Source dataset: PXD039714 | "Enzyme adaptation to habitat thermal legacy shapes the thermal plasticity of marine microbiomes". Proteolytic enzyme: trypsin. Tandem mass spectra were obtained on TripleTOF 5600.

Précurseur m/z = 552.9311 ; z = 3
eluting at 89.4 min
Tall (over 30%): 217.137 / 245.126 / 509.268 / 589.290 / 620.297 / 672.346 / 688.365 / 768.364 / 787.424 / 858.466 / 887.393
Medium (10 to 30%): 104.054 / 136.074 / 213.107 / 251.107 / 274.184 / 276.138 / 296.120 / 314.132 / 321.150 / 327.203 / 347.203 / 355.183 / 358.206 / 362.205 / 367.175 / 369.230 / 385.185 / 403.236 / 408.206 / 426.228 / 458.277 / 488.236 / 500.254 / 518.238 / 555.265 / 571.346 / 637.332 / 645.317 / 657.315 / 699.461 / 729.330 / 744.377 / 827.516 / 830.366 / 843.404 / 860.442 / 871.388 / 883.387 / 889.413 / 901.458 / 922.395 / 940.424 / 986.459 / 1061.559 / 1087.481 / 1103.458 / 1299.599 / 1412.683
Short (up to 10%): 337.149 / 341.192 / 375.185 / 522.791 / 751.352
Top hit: TGPVAQYGDMQFSGAK (0.90)
Theoretical neutral mass: 1655.7614 Da | Mass error: +6.1 ppm | Explained intensity: 23% | Cleavages seen: 7 of 15
Annotated peaks:
- y4, 362.21
- y5, 509.27
- y6, 637.33
- y7, 768.36
- y8, 883.39
- y9, 940.42
- b5, 426.23
- b9, 889.41
- y6-NH3, 620.30
- y7-NH3, 751.35
- y9-H2O, 922.40
- b9-H2O, 871.39
- M immonium, 104.05
- Y immonium, 136.07
Probably co-isolated: MLLPDTVGTGGDSHTR/3 at m/z 552.94, with y4 500.25, y7 729.33, y9 887.39, y10 986.46, y13 1299.60, y14 1412.68